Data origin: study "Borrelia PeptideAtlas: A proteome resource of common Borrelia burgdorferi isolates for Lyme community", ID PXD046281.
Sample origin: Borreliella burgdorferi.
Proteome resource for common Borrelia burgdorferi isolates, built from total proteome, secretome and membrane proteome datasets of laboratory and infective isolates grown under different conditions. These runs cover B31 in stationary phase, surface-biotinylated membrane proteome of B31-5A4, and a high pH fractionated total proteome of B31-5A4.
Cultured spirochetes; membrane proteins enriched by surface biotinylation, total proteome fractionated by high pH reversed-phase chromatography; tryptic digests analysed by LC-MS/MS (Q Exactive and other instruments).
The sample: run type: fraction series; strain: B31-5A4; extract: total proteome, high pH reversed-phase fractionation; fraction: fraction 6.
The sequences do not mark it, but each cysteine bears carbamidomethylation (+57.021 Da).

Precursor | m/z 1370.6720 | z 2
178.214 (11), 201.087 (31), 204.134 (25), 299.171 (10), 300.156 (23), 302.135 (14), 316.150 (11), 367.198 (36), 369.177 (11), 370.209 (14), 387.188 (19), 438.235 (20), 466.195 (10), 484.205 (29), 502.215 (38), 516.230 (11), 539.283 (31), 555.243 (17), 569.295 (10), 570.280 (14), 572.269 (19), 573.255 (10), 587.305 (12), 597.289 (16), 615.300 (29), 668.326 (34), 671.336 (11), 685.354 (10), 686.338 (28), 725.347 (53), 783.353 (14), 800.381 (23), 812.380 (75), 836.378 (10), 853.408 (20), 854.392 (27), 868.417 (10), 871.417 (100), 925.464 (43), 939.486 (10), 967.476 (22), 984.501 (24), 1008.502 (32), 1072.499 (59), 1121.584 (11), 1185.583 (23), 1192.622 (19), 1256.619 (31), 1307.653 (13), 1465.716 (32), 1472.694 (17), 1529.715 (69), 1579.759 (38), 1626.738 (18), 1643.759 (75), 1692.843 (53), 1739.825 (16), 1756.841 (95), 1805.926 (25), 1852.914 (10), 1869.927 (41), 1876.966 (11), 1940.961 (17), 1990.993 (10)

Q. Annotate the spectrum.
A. 204.134 y2+, 367.198 y3+, 438.235 y4+, 539.283 y5+, 668.326 y6+, 725.347 y7+, 812.380 y8+, 925.464 y9+, 1072.499 y10+, 1185.583 y11+, 1256.619 y12+, 1472.694 y14+, 1529.715 y15+, 1643.759 y16+, 1756.841 y17+, 1869.927 y18+, 1940.961 y19+, 201.087 b2+, 300.156 b3+, 387.188 b4+, 502.215 b5+, 615.300 b6+, 686.338 b7+, 800.381 b8+, 871.417 b9+, 984.501 b10+, 1008.502 y10-CH4SO+, 1121.584 y11-CH4SO+, 1192.622 y12-CH4SO+, 1307.653 y13-CH4SO+, 1465.716 y15-CH4SO+, 1579.759 y16-CH4SO+, 1626.738 y16-NH3+, 1692.843 y17-CH4SO+, 1739.825 y17-NH3+, 1805.926 y18-CH4SO+, 1852.914 y18-NH3+, 1876.966 y19-CH4SO+, 1990.993 y20-CH4SO+, 369.177 b4-H2O+, 484.205 b5-H2O+, 597.289 b6-H2O+, 783.353 b8-NH3+, 853.408 b9-H2O+, 854.392 b9-NH3+, 967.476 b10-NH3+, 587.305 a6+, 299.171 IAN internal, 302.135 VSD internal, 316.150 EVS internal, 370.209 IANA internal

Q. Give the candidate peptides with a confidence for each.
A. AEVSDIANAILNGTDAIM[Oxidation]LSGETAYGK 99%

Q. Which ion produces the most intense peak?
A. What appears at m/z 871.417 is b9+, namely the first 9 residues (AEVSDIANA), charge 1+.